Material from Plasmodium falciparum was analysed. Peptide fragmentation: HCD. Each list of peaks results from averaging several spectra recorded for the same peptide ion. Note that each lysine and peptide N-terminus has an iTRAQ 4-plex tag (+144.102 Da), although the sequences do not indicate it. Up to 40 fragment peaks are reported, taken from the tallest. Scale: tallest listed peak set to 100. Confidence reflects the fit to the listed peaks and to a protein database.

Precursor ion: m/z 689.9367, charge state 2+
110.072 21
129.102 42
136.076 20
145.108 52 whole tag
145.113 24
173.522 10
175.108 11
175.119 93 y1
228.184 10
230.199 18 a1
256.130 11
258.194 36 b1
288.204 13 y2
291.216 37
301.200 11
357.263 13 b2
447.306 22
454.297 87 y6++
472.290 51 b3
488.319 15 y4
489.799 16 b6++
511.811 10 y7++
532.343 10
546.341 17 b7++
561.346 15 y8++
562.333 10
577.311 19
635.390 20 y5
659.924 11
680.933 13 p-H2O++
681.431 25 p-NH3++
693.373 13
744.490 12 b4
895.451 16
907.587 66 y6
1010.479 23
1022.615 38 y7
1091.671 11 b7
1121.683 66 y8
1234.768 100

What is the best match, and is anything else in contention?
IVDKFSIIR
How sure: 0.99

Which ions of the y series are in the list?
y1, y2, y4, y5, y6, y7 and y8.

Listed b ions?
b1, b2, b3, b4, b6 and b7.

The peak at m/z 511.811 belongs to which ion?
The peak at m/z 511.811 is y7++: the last 7 residues (DKFSIIR), charge 2+.